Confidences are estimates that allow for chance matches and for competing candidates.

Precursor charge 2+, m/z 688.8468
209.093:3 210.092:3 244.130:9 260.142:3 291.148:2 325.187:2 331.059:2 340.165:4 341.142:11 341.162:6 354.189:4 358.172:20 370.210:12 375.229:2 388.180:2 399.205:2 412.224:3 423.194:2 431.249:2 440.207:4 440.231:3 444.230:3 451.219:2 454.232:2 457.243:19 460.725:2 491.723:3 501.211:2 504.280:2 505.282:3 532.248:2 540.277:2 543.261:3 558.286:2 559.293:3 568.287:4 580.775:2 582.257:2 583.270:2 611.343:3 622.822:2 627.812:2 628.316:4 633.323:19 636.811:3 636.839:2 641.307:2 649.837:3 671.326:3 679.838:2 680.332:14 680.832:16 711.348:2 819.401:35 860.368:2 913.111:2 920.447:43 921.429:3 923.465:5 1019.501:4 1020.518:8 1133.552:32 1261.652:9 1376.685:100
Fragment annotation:
244.130,b2
340.165,b3-H2O
341.142,b3-NH3
358.172,b3
375.229,y3
440.207,b4-NH3
457.243,b4
460.725,y7++
504.280,y4
540.277,b5-H2O
558.286,b5
622.822,y10-NH3++
633.323,y5
679.838,p-H2O++
680.332,p-NH3++
680.832,p-NH3++ iso1
819.401,y6
920.447,y7
1019.501,y8
1133.552,y9
1261.652,y10
1376.685,p
Likeliest peptide: DKNVTWEETVR (99%)
Mods: none
Formula: C59H93N17O21
Monoisotopic mass: 1375.6732 Da
Precursor mass error: +4.2 ppm
Backbone bonds with an ion: 8 of 10
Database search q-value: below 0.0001
From protein: Glycosyltransferase (CCNA_01066, A0A0H3C6E6)
Protein positions: 331-341
Observed mass: 1375.679 Da
Order taken from the database: T9-R11

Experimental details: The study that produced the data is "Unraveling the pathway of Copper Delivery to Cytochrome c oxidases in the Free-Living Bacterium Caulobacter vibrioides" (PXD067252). The origin of the sample is Caulobacter vibrioides NA1000. Sample details: strain: NA1000; material: whole cells. Digestion was done with trypsin. Run on timsTOF Pro.